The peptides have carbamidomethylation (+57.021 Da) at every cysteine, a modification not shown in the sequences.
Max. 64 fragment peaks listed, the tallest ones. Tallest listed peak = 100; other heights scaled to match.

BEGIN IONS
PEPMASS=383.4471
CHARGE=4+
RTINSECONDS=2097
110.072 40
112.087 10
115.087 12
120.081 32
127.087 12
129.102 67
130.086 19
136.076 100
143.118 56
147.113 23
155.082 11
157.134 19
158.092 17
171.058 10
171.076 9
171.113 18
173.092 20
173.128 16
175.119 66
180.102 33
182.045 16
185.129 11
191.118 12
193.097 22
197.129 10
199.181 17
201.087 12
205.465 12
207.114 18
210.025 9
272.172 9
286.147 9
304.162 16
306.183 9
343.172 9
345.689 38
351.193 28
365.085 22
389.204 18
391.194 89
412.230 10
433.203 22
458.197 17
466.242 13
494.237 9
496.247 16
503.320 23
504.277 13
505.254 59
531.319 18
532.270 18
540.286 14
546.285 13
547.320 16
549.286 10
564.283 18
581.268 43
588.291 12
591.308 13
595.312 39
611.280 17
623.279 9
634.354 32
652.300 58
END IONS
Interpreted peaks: {"y1 +R": 175.119, "y2 +E": 304.162, "y3 +S": 391.194, "b7++": 389.204, "b9+++ +YS": 343.172, "y1-NH3": 158.092, "immonium H": 110.072, "immonium R-NH3": 112.087, "immonium Y": 136.076}
Proposed sequence: KHHTSSVYSISER
How sure: 99%
Mods: none; Formula: C65H103N21O22; Share of listed intensity explained: 25%; Cleavages seen: 5 of 12; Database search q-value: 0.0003; From protein: Dynamin-binding protein (DNMBP, Q6XZF7); Taxon: Homo sapiens

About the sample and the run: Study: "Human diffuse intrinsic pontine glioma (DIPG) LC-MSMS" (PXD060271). The sample comes from Homo sapiens. Cleavage enzyme: trypsin. MS instrument: Q Exactive HF | fragmentation: HCD.